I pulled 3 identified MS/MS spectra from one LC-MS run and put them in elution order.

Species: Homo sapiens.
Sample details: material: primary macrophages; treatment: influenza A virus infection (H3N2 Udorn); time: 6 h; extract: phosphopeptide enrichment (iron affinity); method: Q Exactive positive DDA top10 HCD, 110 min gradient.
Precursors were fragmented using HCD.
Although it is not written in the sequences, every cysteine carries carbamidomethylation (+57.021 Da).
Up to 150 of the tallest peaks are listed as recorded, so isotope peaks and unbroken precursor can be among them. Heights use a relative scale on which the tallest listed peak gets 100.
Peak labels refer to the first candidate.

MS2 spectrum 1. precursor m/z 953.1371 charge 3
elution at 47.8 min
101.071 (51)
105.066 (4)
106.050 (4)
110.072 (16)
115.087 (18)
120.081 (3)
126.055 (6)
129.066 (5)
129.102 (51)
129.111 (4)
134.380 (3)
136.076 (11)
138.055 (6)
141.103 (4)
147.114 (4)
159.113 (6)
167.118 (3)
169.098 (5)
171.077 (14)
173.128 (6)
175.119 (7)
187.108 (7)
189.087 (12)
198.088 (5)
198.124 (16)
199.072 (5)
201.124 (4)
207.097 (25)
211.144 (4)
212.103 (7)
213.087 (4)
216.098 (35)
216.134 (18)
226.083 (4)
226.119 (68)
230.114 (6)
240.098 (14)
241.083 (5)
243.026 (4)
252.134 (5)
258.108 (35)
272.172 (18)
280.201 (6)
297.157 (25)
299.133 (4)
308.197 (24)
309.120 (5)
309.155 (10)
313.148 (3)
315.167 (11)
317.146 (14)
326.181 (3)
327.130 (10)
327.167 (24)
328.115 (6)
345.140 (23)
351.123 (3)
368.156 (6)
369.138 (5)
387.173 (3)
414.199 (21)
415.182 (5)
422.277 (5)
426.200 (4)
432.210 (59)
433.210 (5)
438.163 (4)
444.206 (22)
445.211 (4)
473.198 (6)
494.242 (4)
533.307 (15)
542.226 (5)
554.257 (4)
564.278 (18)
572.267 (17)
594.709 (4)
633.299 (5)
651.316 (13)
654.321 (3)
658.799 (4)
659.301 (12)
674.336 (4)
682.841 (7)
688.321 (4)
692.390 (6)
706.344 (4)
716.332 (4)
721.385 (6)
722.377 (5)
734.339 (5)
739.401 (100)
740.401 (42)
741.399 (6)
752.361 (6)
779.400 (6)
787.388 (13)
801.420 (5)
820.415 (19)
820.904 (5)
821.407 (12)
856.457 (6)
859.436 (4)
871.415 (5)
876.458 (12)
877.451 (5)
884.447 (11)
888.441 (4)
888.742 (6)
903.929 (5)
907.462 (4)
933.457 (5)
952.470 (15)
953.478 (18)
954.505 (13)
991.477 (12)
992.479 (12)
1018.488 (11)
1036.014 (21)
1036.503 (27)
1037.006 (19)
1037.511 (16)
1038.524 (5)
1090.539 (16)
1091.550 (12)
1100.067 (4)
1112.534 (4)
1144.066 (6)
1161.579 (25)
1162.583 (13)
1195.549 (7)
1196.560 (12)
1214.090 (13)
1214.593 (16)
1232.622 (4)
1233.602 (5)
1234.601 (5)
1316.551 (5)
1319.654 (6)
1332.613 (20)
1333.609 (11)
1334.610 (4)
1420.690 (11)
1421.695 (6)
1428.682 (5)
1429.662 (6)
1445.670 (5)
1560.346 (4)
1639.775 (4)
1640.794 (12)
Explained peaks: 739.40: y7; 432.21: y4; 101.07: Q immonium; 740.40: y7 M+1; 216.10: internal-SGA; 297.16: b3-H2O; 1161.58: y11; 207.10: y2; 327.17: internal-PQT; 308.20: internal-PPL; 345.14: internal-SQE; 444.21: b4; 1036.01: y22++; 414.20: y4-H2O; 572.27: b5; 1090.54: y10; 110.07: H immonium; 533.31: internal-PPLPQ; 317.15: y3-H2O; 651.32: y13-H2O++; 787.39: b7; 1162.58: y11 M+1; 992.48: y9 M+1; 659.30: b6; 991.48: y9; 876.46: y8; 189.09: y2-H2O; 1091.55: y10 M+1; 884.45: b8; 1420.69: y14; 315.17: b3; 309.16: internal-PQT-H2O; 327.13: internal-SQE-H2O; 212.10: internal-SAA-H2O; 187.11: b2; 159.11: a2; 721.39: y7-H2O; 230.11: internal-SAA; 856.46: a8; 1421.70: y14 M+1; 473.20: internal-SQEQ; 741.40: y7 M+2; 1319.65: y13; 415.18: y4-NH3; 198.09: internal-SGA-H2O; 169.10: b2-H2O; 722.38: y7-NH3; 252.13: internal-PPG; 433.21: y4 M+1; 859.44: y8-NH3; 1100.07: y23++; 299.13: internal-GPSG; 554.26: b5-H2O; 445.21: b4 M+1; 1232.62: y12; 106.05: y1; 426.20: b4-H2O; 313.15: internal-PSGA
Sequence: VSQEQSKPPGPSGASTSAAVDHPPLPQTS [0.99]

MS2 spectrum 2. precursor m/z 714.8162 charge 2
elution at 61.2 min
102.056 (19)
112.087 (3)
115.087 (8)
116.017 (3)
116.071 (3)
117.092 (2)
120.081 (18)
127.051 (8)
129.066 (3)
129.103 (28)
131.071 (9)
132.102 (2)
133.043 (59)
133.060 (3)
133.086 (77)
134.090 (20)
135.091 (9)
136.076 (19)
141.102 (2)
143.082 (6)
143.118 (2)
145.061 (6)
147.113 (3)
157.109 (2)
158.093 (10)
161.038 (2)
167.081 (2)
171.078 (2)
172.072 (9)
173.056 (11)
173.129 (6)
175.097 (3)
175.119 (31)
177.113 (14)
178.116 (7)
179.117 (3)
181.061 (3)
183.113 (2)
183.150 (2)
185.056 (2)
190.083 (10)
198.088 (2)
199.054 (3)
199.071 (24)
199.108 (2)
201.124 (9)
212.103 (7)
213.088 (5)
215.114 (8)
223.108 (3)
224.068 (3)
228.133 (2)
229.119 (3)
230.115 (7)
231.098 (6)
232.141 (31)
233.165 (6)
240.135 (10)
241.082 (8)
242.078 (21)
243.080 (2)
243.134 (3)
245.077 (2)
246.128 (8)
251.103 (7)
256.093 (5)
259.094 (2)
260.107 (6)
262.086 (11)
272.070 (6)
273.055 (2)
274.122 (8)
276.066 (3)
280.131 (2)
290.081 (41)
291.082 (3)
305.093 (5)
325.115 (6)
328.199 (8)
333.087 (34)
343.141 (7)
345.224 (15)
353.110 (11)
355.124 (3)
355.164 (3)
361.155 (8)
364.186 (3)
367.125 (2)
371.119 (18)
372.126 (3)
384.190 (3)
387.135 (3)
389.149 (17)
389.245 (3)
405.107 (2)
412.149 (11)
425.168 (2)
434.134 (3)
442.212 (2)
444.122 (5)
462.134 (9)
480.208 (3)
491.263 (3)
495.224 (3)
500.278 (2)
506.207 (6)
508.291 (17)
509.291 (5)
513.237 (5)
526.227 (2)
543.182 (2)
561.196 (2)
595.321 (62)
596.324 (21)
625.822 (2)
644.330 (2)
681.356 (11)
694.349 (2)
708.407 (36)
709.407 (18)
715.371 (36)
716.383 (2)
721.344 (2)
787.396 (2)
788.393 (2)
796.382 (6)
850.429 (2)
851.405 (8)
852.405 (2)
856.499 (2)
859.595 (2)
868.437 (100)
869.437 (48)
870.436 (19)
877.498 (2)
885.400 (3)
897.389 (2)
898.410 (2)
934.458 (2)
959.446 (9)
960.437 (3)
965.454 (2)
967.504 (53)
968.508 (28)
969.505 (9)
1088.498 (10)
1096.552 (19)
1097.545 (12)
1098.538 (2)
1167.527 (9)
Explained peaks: 868.44: y7; 595.32: y5; 133.04: C(cam) immonium; 967.50: y8; 869.44: y7 M+1; 290.08: internal-CE; 708.41: y6; 333.09: b3; 232.14: y2; 175.12: y1; 968.51: y8 M+1; 596.32: y5 M+1; 1096.55: y9; 870.44: y7 M+2; 136.08: Y immonium; 102.06: E immonium; 709.41: y6 M+1; 508.29: y4; 389.15: internal-CEV; 345.22: y3; 173.06: b2; 262.09: internal-CE-CO; 158.09: y1-NH3; 462.13: b4; 969.51: y8 M+2; 201.12: internal-IS; 851.41: y7-NH3; 361.16: internal-CIS; 328.20: y3-NH3; 274.12: internal-CI; 246.13: internal-CI-CO; 215.11: y2-NH3; 343.14: internal-CIS-H2O; 251.10: internal-SY; 173.13: internal-IS-CO; 272.07: internal-CE-H2O; 145.06: a2; 260.11: internal-VC; 509.29: y4 M+1; 444.12: b4-H2O; 305.09: a3; 434.13: a4; 112.09: R-NH3 immonium; 276.07: internal-DC; 364.19: internal-ISY; 223.11: internal-SY-CO; 291.08: internal-CE M+1; 491.26: y4-NH3; 229.12: internal-EV; 561.20: b5; 850.43: y7-H2O; 405.11: internal-DCE; 543.18: b5-H2O; 157.11: y1-H2O; 183.11: internal-IS-H2O; 852.41: y7-NH3 M+1
Sequence: GDCEVCISYLGR [0.99]

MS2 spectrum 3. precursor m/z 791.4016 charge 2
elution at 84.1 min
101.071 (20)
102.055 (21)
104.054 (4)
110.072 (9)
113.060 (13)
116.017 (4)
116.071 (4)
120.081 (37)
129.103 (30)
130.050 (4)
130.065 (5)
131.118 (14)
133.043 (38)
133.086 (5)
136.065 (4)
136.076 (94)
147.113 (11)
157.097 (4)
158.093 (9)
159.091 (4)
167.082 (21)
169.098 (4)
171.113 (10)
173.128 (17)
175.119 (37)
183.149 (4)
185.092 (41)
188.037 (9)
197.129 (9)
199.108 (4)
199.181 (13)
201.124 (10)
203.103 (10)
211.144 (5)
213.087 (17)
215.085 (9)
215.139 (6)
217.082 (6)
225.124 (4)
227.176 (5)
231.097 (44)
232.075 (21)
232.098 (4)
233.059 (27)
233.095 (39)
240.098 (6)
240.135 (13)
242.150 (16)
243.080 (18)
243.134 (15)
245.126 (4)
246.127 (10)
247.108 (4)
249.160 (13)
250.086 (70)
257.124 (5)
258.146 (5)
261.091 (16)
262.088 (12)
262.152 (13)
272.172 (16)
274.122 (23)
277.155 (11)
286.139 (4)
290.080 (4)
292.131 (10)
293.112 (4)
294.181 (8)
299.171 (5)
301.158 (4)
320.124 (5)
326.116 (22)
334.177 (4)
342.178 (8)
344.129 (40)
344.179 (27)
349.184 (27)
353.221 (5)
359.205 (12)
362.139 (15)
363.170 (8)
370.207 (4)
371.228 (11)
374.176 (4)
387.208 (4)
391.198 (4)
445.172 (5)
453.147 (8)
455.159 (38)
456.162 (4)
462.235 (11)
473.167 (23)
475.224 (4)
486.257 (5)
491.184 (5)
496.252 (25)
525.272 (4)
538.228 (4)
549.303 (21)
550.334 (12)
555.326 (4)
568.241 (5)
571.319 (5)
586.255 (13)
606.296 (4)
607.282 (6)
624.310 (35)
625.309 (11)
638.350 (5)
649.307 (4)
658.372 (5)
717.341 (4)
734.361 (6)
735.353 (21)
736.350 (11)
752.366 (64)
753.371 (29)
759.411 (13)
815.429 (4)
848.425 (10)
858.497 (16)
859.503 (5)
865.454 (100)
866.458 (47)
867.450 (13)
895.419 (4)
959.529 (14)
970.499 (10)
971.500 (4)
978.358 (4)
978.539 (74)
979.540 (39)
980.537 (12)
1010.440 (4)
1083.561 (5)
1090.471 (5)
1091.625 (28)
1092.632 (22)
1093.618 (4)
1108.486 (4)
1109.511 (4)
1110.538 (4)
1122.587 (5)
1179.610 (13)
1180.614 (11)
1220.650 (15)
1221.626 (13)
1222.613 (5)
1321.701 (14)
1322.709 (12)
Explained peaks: 865.45: y7; 978.54: y8; 752.37: y6; 866.46: y7 M+1; 344.13: b3-H2O; 979.54: y8 M+1; 233.10: a2; 175.12: y1; 120.08: F immonium; 624.31: y5; 753.37: y6 M+1; 1091.63: y9; 349.18: y3; 344.18: internal-TEL; 496.25: y4; 473.17: b4-H2O; 1092.63: y9 M+1; 102.06: a1; 101.07: Q immonium; 243.08: b2-H2O; 261.09: b2; 362.14: b3; 1321.70: y11; 262.15: y2; 586.26: b5-H2O; 1322.71: y11 M+1; 980.54: y8 M+2; 625.31: y5 M+1; 848.43: y7-NH3; 158.09: y1-NH3; 734.36: y6-H2O; 607.28: y5-NH3; 491.18: b4; 475.22: internal-MTEL; 104.05: M immonium; 245.13: y2-NH3; 606.30: y5-H2O; 370.21: internal-LQQ
Sequence: EMTELLLQQFSSR [0.99]